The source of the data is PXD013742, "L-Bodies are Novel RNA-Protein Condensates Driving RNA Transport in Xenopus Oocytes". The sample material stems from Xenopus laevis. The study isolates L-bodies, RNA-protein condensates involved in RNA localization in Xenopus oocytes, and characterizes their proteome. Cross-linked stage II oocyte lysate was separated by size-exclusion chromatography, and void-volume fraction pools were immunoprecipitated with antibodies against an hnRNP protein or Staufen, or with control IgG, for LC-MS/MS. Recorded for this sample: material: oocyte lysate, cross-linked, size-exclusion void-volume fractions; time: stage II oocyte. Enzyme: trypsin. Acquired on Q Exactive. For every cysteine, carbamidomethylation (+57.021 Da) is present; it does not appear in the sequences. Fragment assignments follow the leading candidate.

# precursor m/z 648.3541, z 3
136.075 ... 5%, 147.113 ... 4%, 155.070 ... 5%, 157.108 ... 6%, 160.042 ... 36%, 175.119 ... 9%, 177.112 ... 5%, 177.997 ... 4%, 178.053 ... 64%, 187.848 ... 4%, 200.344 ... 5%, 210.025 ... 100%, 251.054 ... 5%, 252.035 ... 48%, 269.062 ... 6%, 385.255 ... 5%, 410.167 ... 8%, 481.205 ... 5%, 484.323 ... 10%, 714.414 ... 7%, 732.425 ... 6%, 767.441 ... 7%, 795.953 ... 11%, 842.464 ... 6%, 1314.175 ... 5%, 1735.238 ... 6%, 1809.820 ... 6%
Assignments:
ion	m/z
y1-H2O	157.108
y1	175.119
y3	385.255
b5	410.167
b6	481.205
y4	484.323
y6	714.414
y14 2+	767.441
y15 2+	795.953
y7	842.464
Assignment: (-17.03)-QGSPGAAARPKPQTEVPLR [90%]
Calculated mass: 1942.0385 Da
Backbone bonds with an ion: 8 of 18